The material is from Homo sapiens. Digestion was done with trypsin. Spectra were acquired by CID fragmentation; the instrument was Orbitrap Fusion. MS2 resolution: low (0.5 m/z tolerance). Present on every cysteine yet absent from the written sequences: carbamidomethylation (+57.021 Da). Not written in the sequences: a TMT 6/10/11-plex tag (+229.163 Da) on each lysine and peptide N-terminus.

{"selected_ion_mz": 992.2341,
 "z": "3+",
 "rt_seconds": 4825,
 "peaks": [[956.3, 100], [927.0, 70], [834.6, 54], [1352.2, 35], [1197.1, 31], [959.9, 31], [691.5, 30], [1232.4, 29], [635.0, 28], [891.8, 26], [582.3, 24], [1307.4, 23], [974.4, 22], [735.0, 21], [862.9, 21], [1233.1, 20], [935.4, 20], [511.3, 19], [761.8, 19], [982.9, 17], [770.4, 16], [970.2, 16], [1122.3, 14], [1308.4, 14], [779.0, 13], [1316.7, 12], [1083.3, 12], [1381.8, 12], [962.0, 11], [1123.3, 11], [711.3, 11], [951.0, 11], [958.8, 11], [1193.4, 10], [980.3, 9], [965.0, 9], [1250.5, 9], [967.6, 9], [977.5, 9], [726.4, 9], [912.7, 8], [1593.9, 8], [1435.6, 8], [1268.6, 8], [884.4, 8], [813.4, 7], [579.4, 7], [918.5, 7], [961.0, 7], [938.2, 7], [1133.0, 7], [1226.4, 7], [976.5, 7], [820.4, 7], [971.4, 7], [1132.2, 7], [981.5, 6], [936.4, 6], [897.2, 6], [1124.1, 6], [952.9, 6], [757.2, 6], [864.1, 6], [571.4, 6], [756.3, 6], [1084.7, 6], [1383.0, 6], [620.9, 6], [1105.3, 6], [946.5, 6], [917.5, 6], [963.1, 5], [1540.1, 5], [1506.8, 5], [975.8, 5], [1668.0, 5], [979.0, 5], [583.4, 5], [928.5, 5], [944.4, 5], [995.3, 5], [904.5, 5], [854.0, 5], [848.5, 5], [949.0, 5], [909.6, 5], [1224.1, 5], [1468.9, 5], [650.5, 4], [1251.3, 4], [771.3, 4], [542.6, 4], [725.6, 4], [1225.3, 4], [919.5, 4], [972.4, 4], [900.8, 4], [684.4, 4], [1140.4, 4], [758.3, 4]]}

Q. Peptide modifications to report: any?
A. Negative.

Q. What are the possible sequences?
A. KILAAQGQLSAQGGAQPSVEAPAAPR
Confidence: firm

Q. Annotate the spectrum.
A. 511.3 is y5, 582.3 is y6, 711.3 is y7, 1122.3 is y11, 1193.4 is y12, 1250.5 is y13, 1307.4 is y14, 1435.6 is y15, 1506.8 is y16, 1593.9 is y17, 946.5 is y20++, 813.4 is b3, 884.4 is b4, 635.0 is b8++, 1381.8 is b9, 691.5 is b9++, 1468.9 is b10, 735.0 is b10++, 770.4 is b11++, 1668.0 is b12, 834.6 is b12++, 862.9 is b13++, 891.8 is b14++, 927.0 is b15++, 1083.3 is b18++, 1197.1 is b20++, 1233.1 is b21++, 1316.7 is b23++, 1352.2 is b24++, 977.5 is y10-NH3, 583.4 is y6 M+1, 1123.3 is y11 M+1, 1251.3 is y13 M+1, 1308.4 is y14 M+1, 1383.0 is b9 M+1

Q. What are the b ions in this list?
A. b3, b4, b8, b9, b10, b11, b12, b13, b14, b15, b18, b20, b21, b23 and b24.

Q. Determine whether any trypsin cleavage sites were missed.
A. Yes: after K1 (1 in all).

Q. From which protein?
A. Mitochondrial glutamate carrier 1 (SLC25A22, Q9H936), residues 142 to 167.